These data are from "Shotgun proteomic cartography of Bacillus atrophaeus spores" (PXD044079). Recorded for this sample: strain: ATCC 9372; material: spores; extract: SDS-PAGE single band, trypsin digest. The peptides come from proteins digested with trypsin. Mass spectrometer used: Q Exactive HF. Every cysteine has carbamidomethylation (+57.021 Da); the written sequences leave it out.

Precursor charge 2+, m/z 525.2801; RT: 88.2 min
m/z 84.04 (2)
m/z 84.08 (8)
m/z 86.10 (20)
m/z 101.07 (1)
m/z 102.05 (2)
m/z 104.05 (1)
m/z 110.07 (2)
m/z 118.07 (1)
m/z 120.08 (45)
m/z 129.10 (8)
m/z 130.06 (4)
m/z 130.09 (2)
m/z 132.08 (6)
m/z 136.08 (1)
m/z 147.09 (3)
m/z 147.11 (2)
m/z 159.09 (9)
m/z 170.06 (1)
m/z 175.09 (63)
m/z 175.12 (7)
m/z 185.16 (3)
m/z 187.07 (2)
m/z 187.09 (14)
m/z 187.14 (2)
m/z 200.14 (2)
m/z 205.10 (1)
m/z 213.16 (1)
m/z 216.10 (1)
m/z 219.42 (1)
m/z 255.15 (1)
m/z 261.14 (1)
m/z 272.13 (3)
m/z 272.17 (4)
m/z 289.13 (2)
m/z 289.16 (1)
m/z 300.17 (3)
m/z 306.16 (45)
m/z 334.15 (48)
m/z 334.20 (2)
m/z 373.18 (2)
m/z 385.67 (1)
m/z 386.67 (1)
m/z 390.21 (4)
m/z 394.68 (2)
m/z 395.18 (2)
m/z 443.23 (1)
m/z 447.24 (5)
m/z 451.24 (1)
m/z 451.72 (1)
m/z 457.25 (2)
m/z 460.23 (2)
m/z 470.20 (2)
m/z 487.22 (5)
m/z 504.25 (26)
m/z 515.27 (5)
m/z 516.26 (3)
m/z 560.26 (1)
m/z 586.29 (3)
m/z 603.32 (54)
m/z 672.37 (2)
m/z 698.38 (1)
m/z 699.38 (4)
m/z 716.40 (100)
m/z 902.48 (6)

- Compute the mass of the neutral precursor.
  Applying (m/z − 1.00728) × 2 yields 1048.546 Da.

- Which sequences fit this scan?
  FWLVNTNR [99%]

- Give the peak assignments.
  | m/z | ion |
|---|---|
| 716.40 | y6 |
| 603.32 | y5 |
| 334.15 | b2 |
| 120.08 | imm F |
| 306.16 | a2 |
| 504.25 | y4 |
| 86.10 | imm L/I |
| 159.09 | imm W |
| 175.12 | y1 |
| 902.48 | y7 |
| 447.24 | b3 |
| 487.22 | y4-NH3 |
| 272.17 | int(WL-CO) |
| 699.38 | y6-NH3 |
| 390.21 | y3 |
| 185.16 | int(LV-CO) |
| 586.29 | y5-NH3 |
| 272.13 | y2-NH3 |
| 300.17 | int(WL) |
| 373.18 | y3-NH3 |
| 213.16 | int(LV) |
| 289.16 | y2 |
| 216.10 | int(NT) |
| 443.23 | y7-NH3(2+) |

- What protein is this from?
  serine-type D-Ala-D-Ala carboxypeptidase (BATR1942_10020, A0ABM5LYH5), residues 211 to 218.

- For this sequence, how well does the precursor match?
  m/z (calc) = 525.2800; error = +0.2 ppm.